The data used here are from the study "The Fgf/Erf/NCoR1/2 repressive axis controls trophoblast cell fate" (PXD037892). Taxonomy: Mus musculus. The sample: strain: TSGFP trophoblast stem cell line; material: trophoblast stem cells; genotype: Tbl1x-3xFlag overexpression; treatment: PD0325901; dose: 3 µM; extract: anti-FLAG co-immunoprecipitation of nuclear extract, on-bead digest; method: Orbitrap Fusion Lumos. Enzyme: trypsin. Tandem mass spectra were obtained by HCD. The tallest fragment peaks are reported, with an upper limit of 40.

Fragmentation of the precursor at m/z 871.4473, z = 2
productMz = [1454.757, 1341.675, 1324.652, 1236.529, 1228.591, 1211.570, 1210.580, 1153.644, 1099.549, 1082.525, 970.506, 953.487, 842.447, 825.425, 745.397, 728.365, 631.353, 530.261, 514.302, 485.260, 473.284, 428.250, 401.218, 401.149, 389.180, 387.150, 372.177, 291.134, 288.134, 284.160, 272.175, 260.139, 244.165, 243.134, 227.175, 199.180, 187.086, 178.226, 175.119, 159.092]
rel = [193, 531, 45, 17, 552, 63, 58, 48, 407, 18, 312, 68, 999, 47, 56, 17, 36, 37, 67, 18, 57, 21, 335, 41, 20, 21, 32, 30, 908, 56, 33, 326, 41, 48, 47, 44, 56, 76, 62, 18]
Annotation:
m/z 175.119: y1+
m/z 473.284: y4+
m/z 631.353: y6+
m/z 745.397: y7+
m/z 842.447: y8+
m/z 970.506: y9+
m/z 1099.549: y10+
m/z 1228.591: y11+
m/z 1341.675: y12+
m/z 1454.757: y13+
m/z 288.134: b2+
m/z 401.218: b3+
m/z 514.302: b4+
m/z 728.365: y7-NH3+
m/z 825.425: y8-NH3+
m/z 953.487: y9-NH3+
m/z 1082.525: y10-NH3+
m/z 1210.580: y11-H2O+
m/z 1211.570: y11-NH3+
m/z 1324.652: y12-NH3+
m/z 260.139: a2+
m/z 199.180: internal-II-CO
m/z 227.175: internal-II
m/z 243.134: internal-IE
m/z 372.177: internal-IEE
m/z 387.150: internal-EEQ
m/z 485.260: internal-IIEE
m/z 159.092: Imm-W
Candidate: TWIIEEQPNSAANLR
P(correct): 99%
Other candidates: none close
Elemental formula: C76H120N22O25; Calculated mass: 1740.8795 Da; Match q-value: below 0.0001; Protein: Protein ELYS (Ahctf1, Q8CJF7); Taxon: Mus musculus; Precursor neutral mass: 1740.880 Da; Stretches of unproven order: T1-W2, S10-A11, A12-L14